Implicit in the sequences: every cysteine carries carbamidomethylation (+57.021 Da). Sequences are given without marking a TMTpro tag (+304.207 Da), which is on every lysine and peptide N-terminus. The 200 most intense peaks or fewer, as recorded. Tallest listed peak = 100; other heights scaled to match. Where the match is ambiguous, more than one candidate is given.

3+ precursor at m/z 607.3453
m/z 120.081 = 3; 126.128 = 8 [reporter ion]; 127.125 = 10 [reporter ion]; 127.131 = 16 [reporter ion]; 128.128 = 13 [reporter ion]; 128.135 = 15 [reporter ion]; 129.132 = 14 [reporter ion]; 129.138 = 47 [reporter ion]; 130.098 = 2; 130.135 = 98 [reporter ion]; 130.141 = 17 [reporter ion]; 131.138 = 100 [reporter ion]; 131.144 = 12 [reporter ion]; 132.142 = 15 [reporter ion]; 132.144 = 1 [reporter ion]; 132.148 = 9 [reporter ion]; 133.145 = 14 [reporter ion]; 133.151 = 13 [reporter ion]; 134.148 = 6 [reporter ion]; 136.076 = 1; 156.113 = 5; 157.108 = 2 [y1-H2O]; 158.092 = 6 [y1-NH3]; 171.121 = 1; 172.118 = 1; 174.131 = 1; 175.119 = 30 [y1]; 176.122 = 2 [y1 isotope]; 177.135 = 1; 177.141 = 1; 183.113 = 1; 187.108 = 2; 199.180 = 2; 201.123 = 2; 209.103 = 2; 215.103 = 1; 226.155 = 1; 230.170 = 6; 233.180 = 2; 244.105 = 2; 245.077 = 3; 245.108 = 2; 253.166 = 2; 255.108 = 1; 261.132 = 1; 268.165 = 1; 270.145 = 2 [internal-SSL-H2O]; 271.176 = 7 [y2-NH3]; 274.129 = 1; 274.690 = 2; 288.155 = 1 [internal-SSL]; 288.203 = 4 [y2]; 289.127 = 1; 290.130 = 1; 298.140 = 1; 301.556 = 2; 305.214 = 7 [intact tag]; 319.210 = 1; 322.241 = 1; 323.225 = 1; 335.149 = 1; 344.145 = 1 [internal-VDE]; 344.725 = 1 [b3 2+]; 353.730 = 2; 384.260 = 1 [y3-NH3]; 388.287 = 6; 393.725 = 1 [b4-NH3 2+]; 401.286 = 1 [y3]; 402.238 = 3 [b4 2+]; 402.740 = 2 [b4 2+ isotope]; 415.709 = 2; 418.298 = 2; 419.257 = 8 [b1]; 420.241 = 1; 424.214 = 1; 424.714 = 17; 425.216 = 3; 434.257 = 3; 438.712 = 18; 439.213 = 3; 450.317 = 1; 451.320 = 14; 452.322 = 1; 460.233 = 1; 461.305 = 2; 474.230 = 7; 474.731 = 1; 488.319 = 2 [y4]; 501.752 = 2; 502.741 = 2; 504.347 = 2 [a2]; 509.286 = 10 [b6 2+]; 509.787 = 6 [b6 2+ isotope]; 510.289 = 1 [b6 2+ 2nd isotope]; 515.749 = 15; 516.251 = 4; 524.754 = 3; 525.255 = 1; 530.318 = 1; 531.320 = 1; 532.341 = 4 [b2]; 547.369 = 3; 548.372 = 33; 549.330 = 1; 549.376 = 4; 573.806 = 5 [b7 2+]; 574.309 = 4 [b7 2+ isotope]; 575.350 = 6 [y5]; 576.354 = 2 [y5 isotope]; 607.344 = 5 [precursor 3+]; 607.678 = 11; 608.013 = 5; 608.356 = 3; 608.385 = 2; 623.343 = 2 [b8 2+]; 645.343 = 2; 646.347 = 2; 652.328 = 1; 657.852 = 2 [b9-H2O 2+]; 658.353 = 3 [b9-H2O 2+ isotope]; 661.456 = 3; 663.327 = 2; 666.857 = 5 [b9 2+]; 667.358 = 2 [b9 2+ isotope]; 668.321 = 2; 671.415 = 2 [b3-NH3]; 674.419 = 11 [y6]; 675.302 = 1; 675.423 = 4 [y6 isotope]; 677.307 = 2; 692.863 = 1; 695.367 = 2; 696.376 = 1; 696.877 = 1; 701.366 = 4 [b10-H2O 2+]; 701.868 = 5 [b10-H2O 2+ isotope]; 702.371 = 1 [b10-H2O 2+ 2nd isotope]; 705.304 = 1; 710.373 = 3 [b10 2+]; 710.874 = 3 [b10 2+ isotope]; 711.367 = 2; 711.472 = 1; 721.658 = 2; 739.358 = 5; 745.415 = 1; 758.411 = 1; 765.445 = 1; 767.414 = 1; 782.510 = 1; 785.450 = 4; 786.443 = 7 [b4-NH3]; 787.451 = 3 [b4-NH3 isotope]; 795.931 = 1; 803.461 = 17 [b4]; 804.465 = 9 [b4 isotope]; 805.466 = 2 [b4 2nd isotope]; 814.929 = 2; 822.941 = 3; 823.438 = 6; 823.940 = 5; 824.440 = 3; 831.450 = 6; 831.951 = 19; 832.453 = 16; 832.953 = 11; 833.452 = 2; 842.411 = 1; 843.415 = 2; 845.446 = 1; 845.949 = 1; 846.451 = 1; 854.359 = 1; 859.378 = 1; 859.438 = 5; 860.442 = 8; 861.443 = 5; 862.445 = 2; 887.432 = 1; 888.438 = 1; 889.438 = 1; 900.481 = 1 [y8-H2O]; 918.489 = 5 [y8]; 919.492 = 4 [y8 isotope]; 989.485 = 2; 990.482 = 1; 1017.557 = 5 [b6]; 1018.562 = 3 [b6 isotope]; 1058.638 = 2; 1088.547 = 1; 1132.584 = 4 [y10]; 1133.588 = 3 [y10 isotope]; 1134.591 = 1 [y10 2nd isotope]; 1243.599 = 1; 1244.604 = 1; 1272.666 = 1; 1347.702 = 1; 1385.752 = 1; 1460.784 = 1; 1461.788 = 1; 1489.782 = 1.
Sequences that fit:
1. NLRDVDEVSSLLR, probability 99%
Calculated mass: 1819.0124 Da | Cleavages seen: 12 of 12 | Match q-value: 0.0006 | Source protein: T-complex protein 1 subunit theta (Cct8, D4ACB8) | Taxon: Rattus norvegicus

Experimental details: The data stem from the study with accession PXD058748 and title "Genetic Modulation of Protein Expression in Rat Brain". The sample under study is from Rattus norvegicus. Experimental condition: material: whole brain. Peptides were generated by digestion with trypsin. The mass spectrometer used was Orbitrap Fusion, with HCD as the fragmentation method.